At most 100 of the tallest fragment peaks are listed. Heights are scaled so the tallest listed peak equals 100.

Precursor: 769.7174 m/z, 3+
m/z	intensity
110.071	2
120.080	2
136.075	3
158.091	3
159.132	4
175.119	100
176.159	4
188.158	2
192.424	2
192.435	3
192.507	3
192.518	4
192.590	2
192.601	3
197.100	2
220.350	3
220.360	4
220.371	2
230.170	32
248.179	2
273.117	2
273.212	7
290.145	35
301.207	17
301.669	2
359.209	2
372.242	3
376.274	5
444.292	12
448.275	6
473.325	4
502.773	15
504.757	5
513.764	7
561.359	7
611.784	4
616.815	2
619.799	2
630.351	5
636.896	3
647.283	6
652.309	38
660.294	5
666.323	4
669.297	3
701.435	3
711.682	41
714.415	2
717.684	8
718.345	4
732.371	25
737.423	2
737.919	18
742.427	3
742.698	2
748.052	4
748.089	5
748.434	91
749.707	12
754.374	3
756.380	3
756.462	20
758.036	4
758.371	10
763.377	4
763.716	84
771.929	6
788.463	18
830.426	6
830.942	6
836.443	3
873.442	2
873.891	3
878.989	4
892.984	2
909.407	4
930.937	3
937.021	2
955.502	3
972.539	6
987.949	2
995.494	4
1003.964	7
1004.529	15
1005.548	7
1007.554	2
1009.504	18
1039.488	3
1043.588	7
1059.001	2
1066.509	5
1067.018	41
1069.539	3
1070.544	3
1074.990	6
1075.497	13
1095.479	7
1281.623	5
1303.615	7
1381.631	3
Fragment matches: 175.12 y1; 290.15 y2; 647.28 y5; 1004.53 y6; 502.77 y6 2+; 619.80 y8 2+; 758.37 y10 2+; 873.89 y13 2+; 1003.96 y15 2+; 301.21 b1; 448.28 b2; 561.36 b3; 955.50 b7; 1069.54 b8; 1303.62 b10; 830.94 b11 2+; 1009.50 b14 2+; 1067.02 b15 2+; 158.09 y1-NH3; 273.12 y2-NH3; 273.21 a1; 763.72 p-H2O 3+; 120.08 F immonium; 136.08 Y immonium; 230.17 whole tag; 1070.54 b8 M+1
Possible identities:
* (tmt)-AFISSGYNPDK(tmt)PMEDR plus a sodium ion in place of a proton (+21.982 Da), site not determined 90%
From protein: Dissimilatory-type sulfite reductase subunit beta (dsrB, A0A6P1ZKV4) | Residues: 2-17

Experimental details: Sample source (organism): Oceanidesulfovibrio marinus. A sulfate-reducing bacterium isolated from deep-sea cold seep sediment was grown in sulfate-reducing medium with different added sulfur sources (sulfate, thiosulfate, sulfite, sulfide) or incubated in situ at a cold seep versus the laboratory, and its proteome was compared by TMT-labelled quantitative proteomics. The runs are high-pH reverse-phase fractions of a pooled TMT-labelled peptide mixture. Sample conditions: run type: fraction series; strain: CS1; material: cells. The proteins underwent trypsin digestion. Acquisition: HCD on Q Exactive Plus.